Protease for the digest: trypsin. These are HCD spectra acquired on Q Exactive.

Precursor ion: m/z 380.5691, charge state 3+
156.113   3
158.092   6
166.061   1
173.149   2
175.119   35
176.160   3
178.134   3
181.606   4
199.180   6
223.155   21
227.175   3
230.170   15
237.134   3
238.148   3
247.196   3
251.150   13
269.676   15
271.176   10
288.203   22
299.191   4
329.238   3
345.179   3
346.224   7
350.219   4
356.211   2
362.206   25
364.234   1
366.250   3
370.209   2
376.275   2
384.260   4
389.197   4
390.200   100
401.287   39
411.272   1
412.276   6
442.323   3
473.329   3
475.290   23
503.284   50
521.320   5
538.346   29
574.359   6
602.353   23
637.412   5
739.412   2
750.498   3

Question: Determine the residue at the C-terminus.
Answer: It is arginine (R).

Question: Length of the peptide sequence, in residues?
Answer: Peptide length = 7 residues.

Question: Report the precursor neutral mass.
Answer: It is 1138.685 Da, since (m/z − 1.00728) × 3 gives that value.

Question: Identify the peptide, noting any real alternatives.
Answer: (+229.16)-C(+57.02)LVHILR
Estimated confidence: secure

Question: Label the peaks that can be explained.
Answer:
mz,ion
175.119,y1+
288.203,y2+
401.287,y3+
538.346,y4+
269.676,y4++
637.412,y5+
750.498,y6+
390.200,b1+
503.284,b2+
602.353,b3+
739.412,b4+
370.209,b4++
158.092,y1-NH3+
271.176,y2-NH3+
384.260,y3-NH3+
521.320,y4-NH3+
362.206,a1+
475.290,a2+
574.359,a3+
199.180,int. IL-CO
223.155,int. HI-CO
227.175,int. IL
237.134,int. VH
251.150,int. HI
350.219,int. LVH
364.234,int. HIL
230.170,intact tag

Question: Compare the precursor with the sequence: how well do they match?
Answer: Calculated m/z 380.5689 implies an error of +0.6 ppm.